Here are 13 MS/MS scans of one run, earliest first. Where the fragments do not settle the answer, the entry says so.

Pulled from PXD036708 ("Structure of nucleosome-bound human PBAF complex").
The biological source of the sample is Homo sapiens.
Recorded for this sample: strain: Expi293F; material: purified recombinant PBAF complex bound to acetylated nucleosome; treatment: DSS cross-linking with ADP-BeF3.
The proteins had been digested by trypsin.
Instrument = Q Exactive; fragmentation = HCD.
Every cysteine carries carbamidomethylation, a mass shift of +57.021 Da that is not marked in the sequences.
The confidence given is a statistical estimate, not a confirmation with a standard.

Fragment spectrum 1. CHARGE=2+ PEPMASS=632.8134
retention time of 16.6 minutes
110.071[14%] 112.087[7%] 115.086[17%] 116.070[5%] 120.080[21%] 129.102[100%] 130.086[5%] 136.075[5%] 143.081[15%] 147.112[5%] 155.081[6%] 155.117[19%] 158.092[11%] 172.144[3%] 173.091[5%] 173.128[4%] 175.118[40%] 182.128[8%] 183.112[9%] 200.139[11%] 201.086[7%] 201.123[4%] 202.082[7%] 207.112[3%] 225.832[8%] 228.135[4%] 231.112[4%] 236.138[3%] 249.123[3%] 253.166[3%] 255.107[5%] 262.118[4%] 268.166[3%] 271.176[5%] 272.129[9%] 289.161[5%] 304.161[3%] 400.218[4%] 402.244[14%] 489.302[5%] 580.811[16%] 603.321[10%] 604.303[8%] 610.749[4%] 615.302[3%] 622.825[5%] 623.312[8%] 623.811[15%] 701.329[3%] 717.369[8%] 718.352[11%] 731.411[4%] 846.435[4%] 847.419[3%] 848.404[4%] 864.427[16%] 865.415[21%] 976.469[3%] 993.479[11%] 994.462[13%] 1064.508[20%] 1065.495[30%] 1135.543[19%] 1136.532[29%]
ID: KAAEFNSN[+0.9840]LNR
Posterior probability: 0.80
Competing matches: KAAEFN[+0.9840]SNLNR, probability 0.20
Too few site-determining ions to place the modification firmly.
Annotated peaks for the leading candidate: 175.12 y1+ | 289.16 y2+ | 402.24 y3+ | 604.30 y5+ | 718.35 y6+ | 865.42 y7+ | 994.46 y8+ | 1065.50 y9+ | 1136.53 y10+ | 200.14 b2+ | 271.18 b3+ | 400.22 b4+ | 976.47 b9+ | 158.09 y1-NH3+ | 182.13 b2-H2O+ | 183.11 b2-NH3+ | 253.17 b3-H2O+ | 172.14 a2+ | 623.81 parent-H2O++ | 115.09 int. AA-CO | 143.08 int. AA | 173.09 int. AE-CO | 201.09 int. AE | 202.08 int. NS | 228.14 int. LN | 262.12 int. FN | 112.09 immonium R-NH3 | 120.08 immonium F

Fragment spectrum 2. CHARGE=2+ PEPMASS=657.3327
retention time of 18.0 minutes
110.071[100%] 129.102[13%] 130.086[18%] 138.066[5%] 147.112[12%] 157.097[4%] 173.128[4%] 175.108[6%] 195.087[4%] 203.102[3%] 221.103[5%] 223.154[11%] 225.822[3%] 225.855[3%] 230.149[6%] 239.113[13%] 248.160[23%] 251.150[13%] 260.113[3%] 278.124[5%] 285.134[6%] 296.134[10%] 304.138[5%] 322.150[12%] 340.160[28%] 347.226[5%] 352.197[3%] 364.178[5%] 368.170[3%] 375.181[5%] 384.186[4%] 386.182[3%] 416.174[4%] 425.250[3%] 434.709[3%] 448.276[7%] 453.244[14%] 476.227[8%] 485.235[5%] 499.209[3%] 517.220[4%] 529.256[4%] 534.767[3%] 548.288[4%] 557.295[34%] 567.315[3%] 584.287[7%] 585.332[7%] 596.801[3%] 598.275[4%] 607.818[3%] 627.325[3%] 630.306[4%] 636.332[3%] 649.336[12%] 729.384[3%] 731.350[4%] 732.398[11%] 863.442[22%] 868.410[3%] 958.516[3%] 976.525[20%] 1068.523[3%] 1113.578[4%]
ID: no confident match

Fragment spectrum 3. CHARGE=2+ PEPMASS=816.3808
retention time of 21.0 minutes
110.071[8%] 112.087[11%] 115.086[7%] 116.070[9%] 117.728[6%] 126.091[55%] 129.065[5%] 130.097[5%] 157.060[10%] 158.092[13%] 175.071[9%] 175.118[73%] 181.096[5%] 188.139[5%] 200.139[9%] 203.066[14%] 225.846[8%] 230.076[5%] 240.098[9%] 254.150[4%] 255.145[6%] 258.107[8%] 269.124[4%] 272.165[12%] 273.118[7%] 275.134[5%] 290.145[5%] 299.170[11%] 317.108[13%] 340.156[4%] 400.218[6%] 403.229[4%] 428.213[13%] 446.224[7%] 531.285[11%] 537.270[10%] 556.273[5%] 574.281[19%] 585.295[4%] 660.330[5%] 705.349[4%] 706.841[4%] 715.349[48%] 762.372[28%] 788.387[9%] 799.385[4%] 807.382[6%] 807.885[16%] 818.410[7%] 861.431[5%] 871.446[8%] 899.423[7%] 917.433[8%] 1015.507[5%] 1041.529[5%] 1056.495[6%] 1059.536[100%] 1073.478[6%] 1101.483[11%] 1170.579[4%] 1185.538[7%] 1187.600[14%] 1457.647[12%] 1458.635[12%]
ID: SN[+0.9840]NLEREQEQLDR
Posterior probability: 0.99
Competing matches: -
PTMs: deamidation on N2 | Error: -4.7 ppm | Share of listed intensity explained: 33% | Backbone bonds with an ion: 10 of 12 | Stretches of unproven order: S1-N2, L4-E5
Annotated peaks: 175.12 y1+ | 290.15 y2+ | 403.23 y3+ | 531.29 y4+ | 660.33 y5+ | 788.39 y6+ | 917.43 y7+ | 537.27 y8++ | 203.07 b2+ | 317.11 b3+ | 1101.48 b9+ | 1457.65 b12+ | 158.09 y1-NH3+ | 273.12 y2-NH3+ | 899.42 y7-H2O+ | 1056.50 y8-NH3+ | 1185.54 y9-NH3+ | 706.84 y11-NH3++ | 175.07 a2+ | 1073.48 a9+ | 807.38 parent-H2O++ | 112.09 immonium R-NH3

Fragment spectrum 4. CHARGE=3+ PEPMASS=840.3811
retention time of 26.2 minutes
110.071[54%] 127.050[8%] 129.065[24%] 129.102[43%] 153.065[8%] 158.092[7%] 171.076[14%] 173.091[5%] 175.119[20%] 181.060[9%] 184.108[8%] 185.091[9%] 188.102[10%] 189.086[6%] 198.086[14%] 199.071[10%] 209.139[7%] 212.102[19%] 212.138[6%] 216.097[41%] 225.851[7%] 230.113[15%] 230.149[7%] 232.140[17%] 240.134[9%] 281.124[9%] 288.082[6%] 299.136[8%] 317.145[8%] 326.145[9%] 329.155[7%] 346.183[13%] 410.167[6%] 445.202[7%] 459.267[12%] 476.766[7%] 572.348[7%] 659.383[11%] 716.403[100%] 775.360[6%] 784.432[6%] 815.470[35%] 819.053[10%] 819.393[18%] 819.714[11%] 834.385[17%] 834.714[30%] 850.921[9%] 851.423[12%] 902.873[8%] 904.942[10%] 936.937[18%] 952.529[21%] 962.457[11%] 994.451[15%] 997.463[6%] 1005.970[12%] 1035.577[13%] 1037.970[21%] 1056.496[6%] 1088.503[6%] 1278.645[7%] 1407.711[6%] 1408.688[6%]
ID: GATNTSN[+0.9840]GDTKENEM[+15.9949]HVGSLLNGR
Posterior probability: 0.98
Competing matches: -
PTMs: deamidation on N7 and oxidation on M15 | Error: -5.5 ppm | Share of listed intensity explained: 79% | Backbone bonds with an ion: 16 of 23 | Stretches of unproven order: G1-A2, G8-D9, T10-M15
Annotated peaks: 175.12 y1+ | 232.14 y2+ | 346.18 y3+ | 459.27 y4+ | 572.35 y5+ | 659.38 y6+ | 716.40 y7+ | 815.47 y8+ | 952.53 y9+ | 476.77 y9++ | 850.92 y15++ | 936.94 y17++ | 994.45 y18++ | 1037.97 y19++ | 1088.50 y20++ | 129.07 b2+ | 230.11 b3+ | 445.20 b5+ | 158.09 y1-NH3+ | 329.16 y3-NH3+ | 1278.65 y12-CH4SO+ | 904.94 y17-CH4SO++ | 962.46 y18-CH4SO++ | 1005.97 y19-CH4SO++ | 1056.50 y20-CH4SO++ | 212.10 b3-H2O+ | 326.15 b4-H2O+ | 819.05 parent-CH4SO+++ | 834.39 parent-H2O+++ | 834.71 parent-NH3+++ | 171.08 int. TS-H2O | 173.09 int. AT | 188.10 int. TN-CO | 189.09 int. TS | 198.09 int. TN-H2O | 212.14 int. TK-H2O | 216.10 int. TN | 230.15 int. TK | 288.08 int. N[+0.9840]GD | 299.14 int. TNT-H2O | 317.15 int. TNT | 110.07 immonium H | 819.39 parent-CH4SO+++ iso1 | 851.42 y15++ iso1

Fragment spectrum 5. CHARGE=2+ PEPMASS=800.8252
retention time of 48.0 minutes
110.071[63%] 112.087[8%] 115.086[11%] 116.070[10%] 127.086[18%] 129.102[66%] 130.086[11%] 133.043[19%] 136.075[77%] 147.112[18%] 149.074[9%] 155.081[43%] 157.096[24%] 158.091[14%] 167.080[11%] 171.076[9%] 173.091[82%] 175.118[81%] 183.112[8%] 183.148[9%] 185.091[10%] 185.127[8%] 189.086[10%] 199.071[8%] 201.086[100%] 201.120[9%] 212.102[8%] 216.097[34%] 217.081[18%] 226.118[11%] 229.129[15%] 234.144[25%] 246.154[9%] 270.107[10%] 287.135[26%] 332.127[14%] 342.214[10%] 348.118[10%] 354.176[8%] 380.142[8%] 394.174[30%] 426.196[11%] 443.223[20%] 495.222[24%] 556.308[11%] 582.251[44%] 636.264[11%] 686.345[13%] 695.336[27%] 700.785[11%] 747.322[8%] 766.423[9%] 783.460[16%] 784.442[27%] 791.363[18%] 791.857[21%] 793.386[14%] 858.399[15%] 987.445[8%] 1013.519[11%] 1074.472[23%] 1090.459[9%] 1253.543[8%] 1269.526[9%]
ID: not identified

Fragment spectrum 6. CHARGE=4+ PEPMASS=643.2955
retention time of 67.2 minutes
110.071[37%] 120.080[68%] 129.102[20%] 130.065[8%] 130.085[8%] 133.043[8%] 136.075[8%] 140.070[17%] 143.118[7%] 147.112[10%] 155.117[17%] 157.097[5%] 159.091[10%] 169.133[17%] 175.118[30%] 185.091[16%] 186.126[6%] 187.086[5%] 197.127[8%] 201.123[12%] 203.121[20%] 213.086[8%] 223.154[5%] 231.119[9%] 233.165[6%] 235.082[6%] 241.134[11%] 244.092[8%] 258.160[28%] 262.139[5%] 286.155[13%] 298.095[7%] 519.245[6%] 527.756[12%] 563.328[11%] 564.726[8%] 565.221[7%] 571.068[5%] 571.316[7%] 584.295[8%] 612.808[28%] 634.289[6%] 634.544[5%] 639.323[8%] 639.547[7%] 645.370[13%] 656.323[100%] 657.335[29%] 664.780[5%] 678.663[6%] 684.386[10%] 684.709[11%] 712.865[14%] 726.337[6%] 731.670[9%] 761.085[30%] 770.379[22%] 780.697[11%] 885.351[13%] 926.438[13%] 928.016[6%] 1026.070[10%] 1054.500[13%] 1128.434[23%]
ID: ETFCHLDQDISGLQD[-18.0106]HEFQIR
Posterior probability: 0.55
Competing matches: ETFCHLDQDISGLQDHE[-18.0106]FQIR, probability 0.30
Too few site-determining ions to place the modification firmly.
Annotated peaks for the leading candidate: 175.12 y1+ | 563.33 y4+ | 926.44 y7+ | 1054.50 y8+ | 527.76 y8++ | 584.30 y9++ | 612.81 y10++ | 656.32 y11++ | 712.87 y12++ | 770.38 y13++ | 731.67 y18+++ | 780.70 y19+++ | 519.25 y8-NH3++ | 213.09 b2-H2O+ | 885.35 b7-H2O+ | 1128.43 b9-H2O+ | 564.73 b9-H2O++ | 664.78 b11-H2O++ | 201.12 int. IS | 235.08 int. D[-18.0106]H | 244.09 int. DQ | 298.10 int. CH | 110.07 immonium H | 120.08 immonium F | 133.04 immonium C(cam)

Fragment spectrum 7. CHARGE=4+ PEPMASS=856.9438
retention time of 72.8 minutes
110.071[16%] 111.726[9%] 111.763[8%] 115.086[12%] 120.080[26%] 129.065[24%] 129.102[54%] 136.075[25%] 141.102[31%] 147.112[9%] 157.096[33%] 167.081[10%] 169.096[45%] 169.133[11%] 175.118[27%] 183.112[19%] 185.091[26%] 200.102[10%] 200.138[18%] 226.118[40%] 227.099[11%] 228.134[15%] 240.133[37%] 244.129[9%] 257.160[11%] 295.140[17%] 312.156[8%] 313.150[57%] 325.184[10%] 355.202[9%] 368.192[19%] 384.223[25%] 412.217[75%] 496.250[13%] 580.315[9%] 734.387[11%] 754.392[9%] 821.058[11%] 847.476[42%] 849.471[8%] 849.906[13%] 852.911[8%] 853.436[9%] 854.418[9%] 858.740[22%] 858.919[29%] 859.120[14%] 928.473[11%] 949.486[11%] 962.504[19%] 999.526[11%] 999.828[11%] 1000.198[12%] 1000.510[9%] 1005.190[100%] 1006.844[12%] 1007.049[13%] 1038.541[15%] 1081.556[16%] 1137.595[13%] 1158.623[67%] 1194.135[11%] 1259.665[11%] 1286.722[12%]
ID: SPQVPAAQQMLNFPEKN[+0.9840]KEKPVDLQNFGLR
Posterior probability: 0.70
Competing matches: SPQVPAAQQMLN[+0.9840]FPEKNKEKPVDLQNFGLR, probability 0.10; another sequence or form, probability 0.20
Too few site-determining ions to place the modification firmly.
Annotated peaks for the leading candidate: 175.12 y1+ | 734.39 y6+ | 847.48 y7+ | 962.50 y8+ | 1158.62 y10+ | 1286.72 y11+ | 1137.60 y19++ | 1194.14 y20++ | 1259.67 y21++ | 1005.19 y26+++ | 185.09 b2+ | 313.15 b3+ | 412.22 b4+ | 167.08 b2-H2O+ | 295.14 b3-H2O+ | 157.10 a2+ | 384.22 a4+ | 141.10 int. PA-CO | 169.10 int. PA | 200.10 int. AQ | 200.14 int. QV-CO | 226.12 int. PQ | 228.13 int. QV | 240.13 int. PAA | 244.13 int. KN[+0.9840] | 312.16 int. PVD | 325.18 int. PQV | 368.19 int. PAAQ | 496.25 int. PAAQQ | 120.08 immonium F

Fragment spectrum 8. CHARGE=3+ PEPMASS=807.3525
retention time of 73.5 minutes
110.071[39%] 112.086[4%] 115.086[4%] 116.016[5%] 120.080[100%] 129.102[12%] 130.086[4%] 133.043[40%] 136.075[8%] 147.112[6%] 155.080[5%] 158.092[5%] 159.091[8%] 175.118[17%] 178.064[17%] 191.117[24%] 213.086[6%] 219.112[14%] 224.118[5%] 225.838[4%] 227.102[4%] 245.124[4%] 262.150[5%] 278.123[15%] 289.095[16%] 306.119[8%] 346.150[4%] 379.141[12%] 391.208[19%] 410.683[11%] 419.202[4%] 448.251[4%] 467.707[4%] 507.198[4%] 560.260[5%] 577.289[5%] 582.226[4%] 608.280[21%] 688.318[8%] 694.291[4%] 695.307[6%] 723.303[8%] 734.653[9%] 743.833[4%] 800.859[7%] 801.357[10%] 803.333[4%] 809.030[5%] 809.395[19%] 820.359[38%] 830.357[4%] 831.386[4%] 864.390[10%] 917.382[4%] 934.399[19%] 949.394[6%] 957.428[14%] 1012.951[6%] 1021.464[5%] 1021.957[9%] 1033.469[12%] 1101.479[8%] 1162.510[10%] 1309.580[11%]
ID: FACQWLN[-17.0265]AHFEVNPDCSVSR
Posterior probability: 0.70
Competing matches: another sequence or form, probability 0.30
Annotated peaks: 175.12 y1+ | 262.15 y2+ | 448.25 y4+ | 608.28 y5+ | 723.30 y6+ | 820.36 y7+ | 410.68 y7++ | 934.40 y8+ | 467.71 y8++ | 1033.47 y9+ | 1162.51 y10+ | 1309.58 y11+ | 864.39 y15++ | 957.43 y16++ | 1021.46 y17++ | 1101.48 y18++ | 734.65 y18+++ | 219.11 b2+ | 379.14 b3+ | 507.20 b4+ | 694.29 b11++ | 743.83 b12++ | 800.86 b13++ | 158.09 y1-NH3+ | 245.12 y2-NH3+ | 803.33 y7-NH3+ | 917.38 y8-NH3+ | 1012.95 y17-NH3++ | 191.12 a2+ | 801.36 parent-H2O+++ | 213.09 int. PD | 289.10 int. CQ | 306.12 int. N[-17.0265]AH | 419.20 int. LN[-17.0265]AH | 110.07 immonium H | 112.09 immonium R-NH3 | 120.08 immonium F | 133.04 immonium C(cam) | 159.09 immonium W | 1021.96 y17++ iso1

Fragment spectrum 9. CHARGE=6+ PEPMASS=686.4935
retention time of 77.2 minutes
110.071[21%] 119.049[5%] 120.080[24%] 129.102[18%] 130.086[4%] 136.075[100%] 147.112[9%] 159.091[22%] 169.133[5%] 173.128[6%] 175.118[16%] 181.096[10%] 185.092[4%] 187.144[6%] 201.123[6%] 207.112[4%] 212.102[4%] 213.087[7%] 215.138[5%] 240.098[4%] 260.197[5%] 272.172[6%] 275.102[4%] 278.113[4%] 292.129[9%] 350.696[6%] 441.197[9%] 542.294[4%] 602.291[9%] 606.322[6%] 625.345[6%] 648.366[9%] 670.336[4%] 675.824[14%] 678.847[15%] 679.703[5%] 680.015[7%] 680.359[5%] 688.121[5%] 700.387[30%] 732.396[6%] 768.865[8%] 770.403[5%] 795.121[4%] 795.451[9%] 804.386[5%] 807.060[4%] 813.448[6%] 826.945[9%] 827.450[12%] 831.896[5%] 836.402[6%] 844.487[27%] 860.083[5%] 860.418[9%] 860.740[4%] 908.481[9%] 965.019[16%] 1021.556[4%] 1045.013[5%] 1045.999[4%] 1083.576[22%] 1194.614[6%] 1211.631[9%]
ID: NPD[-18.0106]LHEDNVTEQTHHIIIPSYAAWFDYNSVHAIER
Posterior probability: 0.10
Competing matches: NPDLHED[-18.0106]NVTEQTHHIIIPSYAAWFDYNSVHAIER, probability 0.10; NPDLHEDNVT[-18.0106]EQTHHIIIPSYAAWFDYNSVHAIER, probability 0.05; NPDLHEDNVTEQT[-18.0106]HHIIIPSYAAWFDYNSVHAIER, probability 0.05; another sequence or form, probability 0.70
Too few site-determining ions to place the modification firmly.
Annotated peaks for the leading candidate: 175.12 y1+ | 625.35 y5+ | 602.29 y10++ | 675.82 y11++ | 768.87 y12++ | 804.39 y13++ | 212.10 b2+ | 1045.01 b18++ | 836.40 b22+++ | 860.08 b23+++ | 110.07 immonium H | 120.08 immonium F | 136.08 immonium Y | 159.09 immonium W | 860.42 b23+++ iso1

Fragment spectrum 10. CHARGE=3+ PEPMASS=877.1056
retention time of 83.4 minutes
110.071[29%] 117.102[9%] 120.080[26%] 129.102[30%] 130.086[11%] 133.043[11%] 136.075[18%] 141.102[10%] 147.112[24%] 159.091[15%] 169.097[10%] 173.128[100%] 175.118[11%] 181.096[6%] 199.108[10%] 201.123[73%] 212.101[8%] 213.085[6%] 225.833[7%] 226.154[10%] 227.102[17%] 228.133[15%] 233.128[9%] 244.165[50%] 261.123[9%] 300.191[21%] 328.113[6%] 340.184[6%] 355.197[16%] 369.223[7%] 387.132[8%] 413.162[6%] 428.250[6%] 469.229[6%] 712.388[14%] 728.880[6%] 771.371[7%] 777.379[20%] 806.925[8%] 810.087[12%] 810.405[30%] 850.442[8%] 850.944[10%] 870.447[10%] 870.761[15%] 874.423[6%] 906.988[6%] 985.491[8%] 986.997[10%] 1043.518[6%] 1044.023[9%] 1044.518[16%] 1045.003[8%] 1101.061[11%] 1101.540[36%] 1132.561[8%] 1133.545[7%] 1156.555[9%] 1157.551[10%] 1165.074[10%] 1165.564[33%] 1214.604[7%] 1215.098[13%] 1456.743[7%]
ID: SLVQNN[+0.9840]CLSRPNIFLCPEIEPK
Posterior probability: 0.55
Competing matches: SLVQN[+0.9840]NCLSRPNIFLCPEIEPK, probability 0.45
Too few site-determining ions to place the modification firmly.
Annotated peaks for the leading candidate: 147.11 y1+ | 244.17 y2+ | 712.39 y6+ | 985.49 y8+ | 1132.56 y9+ | 1456.74 y12+ | 728.88 y12++ | 806.93 y13++ | 850.44 y14++ | 906.99 y15++ | 987.00 y16++ | 1044.52 y17++ | 1101.54 y18++ | 1165.56 y19++ | 777.38 y19+++ | 1215.10 y20++ | 810.41 y20+++ | 201.12 b2+ | 300.19 b3+ | 428.25 b4+ | 129.10 y1-H2O+ | 130.09 y1-NH3+ | 226.15 y2-H2O+ | 355.20 y3-H2O+ | 1156.56 b10-NH3+ | 870.45 b15-H2O++ | 173.13 a2+ | 199.11 int. PE-CO | 212.10 int. PN | 227.10 int. PE | 228.13 int. VQ | 340.18 int. PEI | 387.13 int. CPE | 469.23 int. PEIE | 120.08 immonium F | 133.04 immonium C(cam) | 850.94 y14++ iso1 | 1157.55 b10-NH3+ iso1

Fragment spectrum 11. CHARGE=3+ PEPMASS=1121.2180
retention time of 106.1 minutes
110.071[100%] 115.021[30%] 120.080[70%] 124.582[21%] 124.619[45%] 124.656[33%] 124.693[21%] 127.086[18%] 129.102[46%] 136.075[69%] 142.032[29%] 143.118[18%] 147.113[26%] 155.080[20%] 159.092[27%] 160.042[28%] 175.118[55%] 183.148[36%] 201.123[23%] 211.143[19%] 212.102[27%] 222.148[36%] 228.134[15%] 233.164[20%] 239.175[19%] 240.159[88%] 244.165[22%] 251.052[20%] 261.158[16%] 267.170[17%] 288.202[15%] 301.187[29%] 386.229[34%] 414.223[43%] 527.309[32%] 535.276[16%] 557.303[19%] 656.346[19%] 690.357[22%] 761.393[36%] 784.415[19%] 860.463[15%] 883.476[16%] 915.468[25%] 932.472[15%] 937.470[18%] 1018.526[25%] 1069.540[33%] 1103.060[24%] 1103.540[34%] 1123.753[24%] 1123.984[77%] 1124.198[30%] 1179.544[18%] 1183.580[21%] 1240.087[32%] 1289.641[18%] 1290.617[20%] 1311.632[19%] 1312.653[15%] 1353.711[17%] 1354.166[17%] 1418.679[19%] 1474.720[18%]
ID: unidentified

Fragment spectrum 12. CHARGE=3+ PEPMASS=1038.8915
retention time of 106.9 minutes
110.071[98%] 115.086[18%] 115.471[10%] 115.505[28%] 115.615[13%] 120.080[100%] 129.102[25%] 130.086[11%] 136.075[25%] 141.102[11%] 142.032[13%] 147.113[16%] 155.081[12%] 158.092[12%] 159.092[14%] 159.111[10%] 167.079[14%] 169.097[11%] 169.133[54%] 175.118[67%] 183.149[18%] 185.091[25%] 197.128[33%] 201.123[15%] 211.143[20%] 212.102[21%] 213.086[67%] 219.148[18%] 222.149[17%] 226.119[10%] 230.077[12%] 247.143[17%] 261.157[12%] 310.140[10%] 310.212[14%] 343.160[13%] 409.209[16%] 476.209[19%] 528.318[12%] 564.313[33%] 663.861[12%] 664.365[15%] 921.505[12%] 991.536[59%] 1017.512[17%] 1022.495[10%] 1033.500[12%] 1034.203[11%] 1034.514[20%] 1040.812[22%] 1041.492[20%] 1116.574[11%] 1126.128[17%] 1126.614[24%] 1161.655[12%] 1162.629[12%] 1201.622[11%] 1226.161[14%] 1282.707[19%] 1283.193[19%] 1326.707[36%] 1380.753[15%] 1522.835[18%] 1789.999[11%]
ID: AAPDPVLEAGPVAHGPLPVPLVLD[-18.0106]NGSFQVR
Posterior probability: 0.20
Competing matches: AAPDPVLEAGPVAHGPLPVPLVLDNGS[-18.0106]FQVR, probability 0.15; another sequence or form, probability 0.65
Too few site-determining ions to place the modification firmly.
Annotated peaks for the leading candidate: 175.12 y1+ | 1017.51 y9+ | 1116.57 y10+ | 1326.71 y12+ | 663.86 y12++ | 1522.84 y14+ | 1790.00 y17+ | 1126.13 y22++ | 1161.66 y23++ | 1226.16 y24++ | 1282.71 y25++ | 1380.75 y27++ | 991.54 y29+++ | 664.37 b7+ | 158.09 y1-NH3+ | 115.09 a2+ | 226.12 int. AGP | 310.14 int. PDP | 310.21 int. PVL | 409.21 int. PDPV | 110.07 immonium H | 120.08 immonium F

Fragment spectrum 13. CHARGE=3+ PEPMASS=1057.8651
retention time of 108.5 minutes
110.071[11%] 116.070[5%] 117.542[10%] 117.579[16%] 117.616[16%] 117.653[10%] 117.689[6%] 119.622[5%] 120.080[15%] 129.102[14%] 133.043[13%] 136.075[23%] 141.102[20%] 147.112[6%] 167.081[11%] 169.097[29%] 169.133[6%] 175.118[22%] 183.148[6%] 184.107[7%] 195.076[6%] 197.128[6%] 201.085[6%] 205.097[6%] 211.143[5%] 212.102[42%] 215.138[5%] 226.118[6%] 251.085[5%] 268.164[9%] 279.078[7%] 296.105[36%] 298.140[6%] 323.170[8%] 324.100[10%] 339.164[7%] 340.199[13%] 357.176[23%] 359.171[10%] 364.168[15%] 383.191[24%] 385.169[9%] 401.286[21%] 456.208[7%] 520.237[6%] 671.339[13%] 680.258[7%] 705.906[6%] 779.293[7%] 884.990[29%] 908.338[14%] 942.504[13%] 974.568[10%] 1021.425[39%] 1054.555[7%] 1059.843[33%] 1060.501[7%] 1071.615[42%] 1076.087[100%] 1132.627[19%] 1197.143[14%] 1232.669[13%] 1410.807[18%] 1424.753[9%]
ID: CYSD[-18.0106]SLAEIPAVDPNFPNKPPLTFDIIR
Posterior probability: 0.15
Competing matches: CYS[-18.0106]DSLAEIPAVDPNFPNKPPLTFDIIR, probability 0.10; CYSDS[-18.0106]LAEIPAVDPNFPNKPPLTFDIIR, probability 0.10; another sequence or form, probability 0.65
Too few site-determining ions to place the modification firmly.
Annotated peaks for the leading candidate: 175.12 y1+ | 401.29 y3+ | 974.57 y8+ | 1071.62 y9+ | 1410.81 y12+ | 705.91 y12++ | 884.99 y15++ | 942.50 y16++ | 1076.09 y19++ | 1132.63 y20++ | 1197.14 y21++ | 1232.67 y22++ | 1424.75 y26++ | 324.10 b2+ | 779.29 b7+ | 908.34 b8+ | 1021.43 b9+ | 133.04 a1+ | 296.11 a2+ | 141.10 int. PA-CO | 169.10 int. PA | 183.15 int. IP-CO | 184.11 int. PN-CO | 197.13 int. LT-H2O | 201.09 int. AE | 211.14 int. IP | 212.10 int. PN | 215.14 int. LT | 268.16 int. PAV | 298.14 int. D[-18.0106]SL | 340.20 int. PNK | 359.17 int. PNF | 383.19 int. PAVD | 385.17 int. SD[-18.0106]SL | 671.34 int. PPLTFD | 120.08 immonium F | 136.08 immonium Y